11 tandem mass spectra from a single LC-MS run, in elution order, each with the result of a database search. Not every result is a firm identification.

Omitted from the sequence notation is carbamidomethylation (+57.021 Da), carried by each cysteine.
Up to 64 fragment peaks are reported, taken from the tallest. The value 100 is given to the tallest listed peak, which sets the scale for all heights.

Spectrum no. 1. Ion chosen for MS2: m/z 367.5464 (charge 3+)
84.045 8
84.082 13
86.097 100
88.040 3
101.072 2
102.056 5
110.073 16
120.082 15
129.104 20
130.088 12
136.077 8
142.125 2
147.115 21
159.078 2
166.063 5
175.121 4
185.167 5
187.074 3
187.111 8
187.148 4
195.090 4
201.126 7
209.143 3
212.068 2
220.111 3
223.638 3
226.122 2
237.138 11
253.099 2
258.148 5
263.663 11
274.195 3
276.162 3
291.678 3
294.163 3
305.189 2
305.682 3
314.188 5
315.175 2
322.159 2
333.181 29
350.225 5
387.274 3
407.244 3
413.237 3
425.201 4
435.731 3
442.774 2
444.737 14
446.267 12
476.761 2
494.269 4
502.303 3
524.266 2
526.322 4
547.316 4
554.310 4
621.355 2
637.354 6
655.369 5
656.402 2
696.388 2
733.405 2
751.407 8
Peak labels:
y1 +K	147.115
y2 +E	276.162
y3 +G	333.181
y4 +L	446.267
y4++	223.638
y5 +T	547.316
y7 +GF	751.407
y8++ +H	444.737
y9++ +V	494.269
b3 +IVH	350.225
b4 +G	407.244
b5 +F	554.310
b6 +T	655.369
b8++ +LG	413.237
y1-H2O	129.104
y1-NH3	130.088
y2-H2O	258.148
y3-H2O	315.175
y7-H2O	733.405
y8-H2O++	435.731
b6-H2O	637.354
a2	185.167
a5	526.322
internal GE-CO	159.078
internal GE	187.074
internal HG	195.090
internal VH-CO	209.143
internal VH	237.138
E-H2O immonium	84.045
K-NH3 immonium	84.082
L/I immonium	86.097
E immonium	102.056
H immonium	110.073
F immonium	120.082
Matches: {"IVHGFTLGEK": 0.99}

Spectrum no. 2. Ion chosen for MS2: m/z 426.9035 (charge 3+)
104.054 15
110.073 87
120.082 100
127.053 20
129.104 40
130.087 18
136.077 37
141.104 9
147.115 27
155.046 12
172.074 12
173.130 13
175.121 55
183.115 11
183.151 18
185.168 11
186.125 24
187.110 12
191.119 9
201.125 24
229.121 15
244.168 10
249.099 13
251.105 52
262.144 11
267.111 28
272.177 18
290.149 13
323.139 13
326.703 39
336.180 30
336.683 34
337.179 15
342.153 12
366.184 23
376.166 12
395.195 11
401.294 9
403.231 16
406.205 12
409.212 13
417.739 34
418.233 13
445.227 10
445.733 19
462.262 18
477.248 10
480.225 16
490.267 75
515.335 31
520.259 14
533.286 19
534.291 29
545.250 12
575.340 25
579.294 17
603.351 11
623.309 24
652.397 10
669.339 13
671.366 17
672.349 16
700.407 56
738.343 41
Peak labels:
y1 +R	175.121
y2 +D	290.149
y3 +L	403.231
y4 +S	490.267
y5 +L	603.351
y6 +P	700.407
b4	480.225
b5 +V	579.294
a2	186.125
internal VEH	366.184
H immonium	110.073
Matches: {"NVEHVPLSLDR": 0.99}

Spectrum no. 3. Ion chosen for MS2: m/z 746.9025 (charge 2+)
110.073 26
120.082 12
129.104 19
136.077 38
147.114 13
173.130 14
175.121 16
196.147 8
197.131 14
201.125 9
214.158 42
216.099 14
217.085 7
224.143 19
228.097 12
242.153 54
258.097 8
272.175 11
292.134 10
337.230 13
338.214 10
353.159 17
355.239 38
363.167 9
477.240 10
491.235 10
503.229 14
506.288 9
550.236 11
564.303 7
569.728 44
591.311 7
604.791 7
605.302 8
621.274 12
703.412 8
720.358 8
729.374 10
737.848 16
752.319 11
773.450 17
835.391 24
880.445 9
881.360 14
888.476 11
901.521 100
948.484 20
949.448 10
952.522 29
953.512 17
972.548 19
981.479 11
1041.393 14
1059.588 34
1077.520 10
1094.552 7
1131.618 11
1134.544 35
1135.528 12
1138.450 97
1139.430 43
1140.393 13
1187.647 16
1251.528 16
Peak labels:
y1 +R	175.121
y9	901.521
y10 +A	972.548
y11 +S	1059.588
y13 +GA	1187.647
b4	363.167
b13	1134.544
b6-H2O	503.229
internal GAS	216.099
Y immonium	136.077
Matches: {"AAYGASAPSVTSAALR": 0.90}

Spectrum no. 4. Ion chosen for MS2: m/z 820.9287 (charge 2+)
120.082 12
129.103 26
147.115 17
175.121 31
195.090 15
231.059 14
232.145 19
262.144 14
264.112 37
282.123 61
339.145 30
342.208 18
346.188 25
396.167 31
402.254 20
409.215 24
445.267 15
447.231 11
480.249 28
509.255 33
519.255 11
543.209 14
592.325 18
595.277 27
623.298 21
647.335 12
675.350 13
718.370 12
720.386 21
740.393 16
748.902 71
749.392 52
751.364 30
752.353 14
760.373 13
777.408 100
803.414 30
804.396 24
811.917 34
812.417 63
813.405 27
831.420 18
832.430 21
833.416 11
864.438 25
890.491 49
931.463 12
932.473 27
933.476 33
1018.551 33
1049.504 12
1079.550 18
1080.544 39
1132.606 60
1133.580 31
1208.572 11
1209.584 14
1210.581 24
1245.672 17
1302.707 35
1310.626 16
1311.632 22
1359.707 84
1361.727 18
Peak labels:
y1 +R	175.121
y2 +G	232.145
y3 +N	346.188
y5 +FV	592.325
y7 +GA	720.386
y8 +G	777.408
y9 +L	890.491
y10 +Q	1018.551
y11 +N	1132.606
y12 +L	1245.672
y13 +G	1302.707
y14 +G	1359.707
y15++ +H	748.902
b3 +SGH	282.123
b4 +G	339.145
b5 +G	396.167
b6 +L	509.255
b7 +N	623.298
b8 +Q	751.364
b9 +L	864.438
b12 +GGA	1049.504
y8-NH3	760.373
y15-NH3++	740.393
b3-H2O	264.112
parent-H2O++	811.917
parent-NH3++	812.417
internal GH	195.090
F immonium	120.082
Matches: {"SGHGGLNQLGGAFVNGR": 0.99}

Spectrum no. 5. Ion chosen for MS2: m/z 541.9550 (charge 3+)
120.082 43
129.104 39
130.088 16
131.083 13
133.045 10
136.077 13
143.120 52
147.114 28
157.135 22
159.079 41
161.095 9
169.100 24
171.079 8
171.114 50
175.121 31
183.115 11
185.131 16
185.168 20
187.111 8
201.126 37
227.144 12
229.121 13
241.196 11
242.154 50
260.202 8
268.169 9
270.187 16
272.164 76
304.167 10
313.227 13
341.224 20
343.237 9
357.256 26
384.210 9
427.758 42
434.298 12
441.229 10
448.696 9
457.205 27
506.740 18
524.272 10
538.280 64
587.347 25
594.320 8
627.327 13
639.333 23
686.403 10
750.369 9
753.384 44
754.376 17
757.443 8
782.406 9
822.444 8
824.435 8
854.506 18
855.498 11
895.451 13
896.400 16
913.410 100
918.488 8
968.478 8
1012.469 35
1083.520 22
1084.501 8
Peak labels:
y1 +R	175.121
y2 +E	304.167
y3 +H	441.229
y4 +P	538.280
y5 +T	639.333
y7 +CN	913.410
y7++	457.205
y8 +V	1012.469
y8++	506.740
y9 +A	1083.520
y11++ +GL	627.327
b2 +TG	159.079
b3 +L	272.164
y7-NH3++	448.696
y14-NH3++	753.384
a2	131.083
internal GLA	242.154
internal GLV	270.187
internal VGLA	341.224
C(cam) immonium	133.045
Matches: {"TGLVGLAVCNTPHER": 0.99}

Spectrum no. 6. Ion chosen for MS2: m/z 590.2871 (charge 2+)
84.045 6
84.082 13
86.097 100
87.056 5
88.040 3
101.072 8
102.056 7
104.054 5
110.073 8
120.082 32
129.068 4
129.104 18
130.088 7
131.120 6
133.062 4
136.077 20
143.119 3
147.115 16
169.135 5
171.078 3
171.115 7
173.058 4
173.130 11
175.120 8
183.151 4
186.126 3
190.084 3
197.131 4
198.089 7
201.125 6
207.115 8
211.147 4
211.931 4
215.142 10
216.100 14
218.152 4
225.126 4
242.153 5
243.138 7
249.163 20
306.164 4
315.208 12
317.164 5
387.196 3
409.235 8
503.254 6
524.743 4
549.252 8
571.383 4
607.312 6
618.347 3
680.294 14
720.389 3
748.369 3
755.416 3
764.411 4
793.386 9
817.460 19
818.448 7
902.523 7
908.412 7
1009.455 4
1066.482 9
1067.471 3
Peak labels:
y1 +R	175.120
y2 +M	306.164
y4 +NE	549.252
y5 +M	680.294
y6 +L	793.386
y7 +D	908.412
y8 +T	1009.455
y9 +G	1066.482
b2 +LG	171.115
b4 +TD	387.196
y9-H2O++	524.743
a2	143.119
E-H2O immonium	84.045
L/I immonium	86.097
N immonium	87.056
D immonium	88.040
E immonium	102.056
M immonium	104.054
Matches: {"LGTDLMNEMR": 0.95}

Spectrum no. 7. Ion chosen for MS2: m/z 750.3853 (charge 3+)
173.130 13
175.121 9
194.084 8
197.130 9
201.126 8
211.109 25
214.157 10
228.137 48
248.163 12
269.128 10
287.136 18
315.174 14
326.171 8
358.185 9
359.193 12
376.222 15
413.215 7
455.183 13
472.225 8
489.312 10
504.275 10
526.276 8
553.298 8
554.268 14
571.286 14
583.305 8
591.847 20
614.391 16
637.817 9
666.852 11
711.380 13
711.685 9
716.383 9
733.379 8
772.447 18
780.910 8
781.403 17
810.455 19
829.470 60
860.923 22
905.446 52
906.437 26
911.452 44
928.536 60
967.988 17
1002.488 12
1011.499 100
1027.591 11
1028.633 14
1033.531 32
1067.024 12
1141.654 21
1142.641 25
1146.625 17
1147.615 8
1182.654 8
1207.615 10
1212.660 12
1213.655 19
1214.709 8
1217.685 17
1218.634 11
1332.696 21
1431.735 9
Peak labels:
y1 +R	175.121
y4 +SLE	504.275
y8	905.446
y9 +K	1033.531
y10 +L	1146.625
y11 +A	1217.685
y12 +D	1332.696
y12++	666.852
y13 +V	1431.735
y13++	716.383
y14++ +E	780.910
y15++ +C	860.923
y16++ +T	911.452
y17++ +L	967.988
y18++ +S	1011.499
b2 +VQ	228.137
b3 +S	315.174
y2-NH3	287.136
y18-H2O++	1002.488
y19-NH3++	1067.024
b2-NH3	211.109
internal SL-CO	173.130
internal SL	201.126
Matches: {"VQSLTCEVDALKGTNESLER": 0.99}

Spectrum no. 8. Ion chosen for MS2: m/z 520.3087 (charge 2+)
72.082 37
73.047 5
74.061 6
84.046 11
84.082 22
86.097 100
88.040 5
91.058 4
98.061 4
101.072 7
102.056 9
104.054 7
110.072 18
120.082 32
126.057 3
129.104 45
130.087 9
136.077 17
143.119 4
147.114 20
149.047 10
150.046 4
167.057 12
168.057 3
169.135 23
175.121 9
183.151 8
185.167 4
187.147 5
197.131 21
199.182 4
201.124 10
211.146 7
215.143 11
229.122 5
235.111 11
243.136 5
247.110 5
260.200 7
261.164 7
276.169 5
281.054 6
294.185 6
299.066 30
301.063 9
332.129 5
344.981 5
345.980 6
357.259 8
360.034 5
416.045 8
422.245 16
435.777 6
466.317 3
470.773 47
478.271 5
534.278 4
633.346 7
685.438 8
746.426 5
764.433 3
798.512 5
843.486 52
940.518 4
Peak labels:
y1 +R	175.121
y4 +EVM	534.278
y5 +V	633.346
y6 +L	746.426
y7 +P	843.486
y7++	422.245
y8++ +P	470.773
b2 +VP	197.131
b3 +P	294.185
a2	169.135
internal PL-CO	183.151
internal VE-CO	201.124
internal PL	211.146
internal VE	229.122
V immonium	72.082
E-H2O immonium	84.046
L/I immonium	86.097
E immonium	102.056
M immonium	104.054
Matches: {"VPPLVEVMR": 0.95}

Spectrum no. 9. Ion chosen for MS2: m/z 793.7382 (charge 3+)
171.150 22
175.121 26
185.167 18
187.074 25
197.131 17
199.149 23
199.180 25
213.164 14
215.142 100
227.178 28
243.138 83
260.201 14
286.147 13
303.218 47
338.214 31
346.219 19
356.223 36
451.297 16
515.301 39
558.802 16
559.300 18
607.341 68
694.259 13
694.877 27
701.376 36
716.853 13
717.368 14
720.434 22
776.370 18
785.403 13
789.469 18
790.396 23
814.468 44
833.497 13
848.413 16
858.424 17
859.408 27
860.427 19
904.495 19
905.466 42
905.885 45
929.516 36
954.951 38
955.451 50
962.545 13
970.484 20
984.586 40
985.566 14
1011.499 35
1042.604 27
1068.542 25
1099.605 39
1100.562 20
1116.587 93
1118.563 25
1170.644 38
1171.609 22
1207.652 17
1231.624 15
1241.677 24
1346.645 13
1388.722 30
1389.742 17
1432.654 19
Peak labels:
y2 +IK	260.201
y6	789.469
y7 +D	904.495
y9 +PD	1116.587
y9++	558.802
y10 +D	1231.624
y12++ +SN	716.853
y13++ +F	790.396
y16++ +VDD	954.951
y17++ +L	1011.499
b2 +EI	243.138
b3 +I	356.223
b3-H2O	338.214
b4-H2O	451.297
a2	215.142
y9++ isotope	559.300
y16++ isotope	955.451
Matches: {"EIILVDDFSNDPDDCKQLIK at M+2": 0.90}

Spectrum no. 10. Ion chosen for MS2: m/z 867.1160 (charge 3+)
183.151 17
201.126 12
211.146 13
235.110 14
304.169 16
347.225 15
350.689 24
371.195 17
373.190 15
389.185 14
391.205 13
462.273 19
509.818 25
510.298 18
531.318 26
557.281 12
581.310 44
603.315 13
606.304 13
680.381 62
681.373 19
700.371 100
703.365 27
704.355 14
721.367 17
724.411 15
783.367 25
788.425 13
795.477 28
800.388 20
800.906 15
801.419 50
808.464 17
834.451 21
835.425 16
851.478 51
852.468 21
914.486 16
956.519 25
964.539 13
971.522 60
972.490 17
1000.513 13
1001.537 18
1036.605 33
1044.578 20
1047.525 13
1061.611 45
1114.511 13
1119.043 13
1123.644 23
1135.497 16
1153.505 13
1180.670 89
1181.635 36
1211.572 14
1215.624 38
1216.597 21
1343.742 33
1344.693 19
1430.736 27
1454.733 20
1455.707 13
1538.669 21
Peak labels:
y5	581.310
y6 +V	680.381
y7 +K(+43.01)	851.478
y8 +I	964.539
y9 +P	1061.611
y9++	531.318
b4	371.195
b5 +W	557.281
b6 +F	704.355
b14	1538.669
y7-NH3	834.451
y9-NH3	1044.578
Matches: {"AAIDWFDGKEFSGNPIK(+43.01)VSFATR": 0.40}

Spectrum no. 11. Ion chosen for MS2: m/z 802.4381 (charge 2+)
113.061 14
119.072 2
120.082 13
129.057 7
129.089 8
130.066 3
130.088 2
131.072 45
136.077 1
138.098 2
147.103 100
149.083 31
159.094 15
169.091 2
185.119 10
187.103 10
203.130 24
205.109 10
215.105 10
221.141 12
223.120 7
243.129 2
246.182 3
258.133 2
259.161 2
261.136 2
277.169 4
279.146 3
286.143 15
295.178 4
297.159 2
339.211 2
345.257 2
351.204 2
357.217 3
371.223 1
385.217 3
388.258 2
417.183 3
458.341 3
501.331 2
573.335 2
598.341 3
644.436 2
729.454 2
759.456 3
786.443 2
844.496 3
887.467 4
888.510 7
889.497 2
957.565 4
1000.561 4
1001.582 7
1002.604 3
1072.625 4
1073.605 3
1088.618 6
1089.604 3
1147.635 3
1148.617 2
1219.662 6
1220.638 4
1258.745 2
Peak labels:
y3 +QLK	388.258
y4 +L	501.331
y6 +DL	729.454
y7 +D	844.496
y8 +L	957.565
y9 +M	1088.618
y10 +M	1219.662
b2 +VD	215.105
b3 +A	286.143
b4 +V	385.217
y1-NH3	130.088
y3-NH3	371.223
a4	357.217
Matches: {"VDAVMMLDDLLQLK": 0.90}

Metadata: The sample analysed here came from Homo sapiens. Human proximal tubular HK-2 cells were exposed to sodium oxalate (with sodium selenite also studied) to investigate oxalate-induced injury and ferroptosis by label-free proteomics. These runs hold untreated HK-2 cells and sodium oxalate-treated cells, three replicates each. Digestion was done with trypsin. Note that the data were acquired on Q Exactive with HCD fragmentation.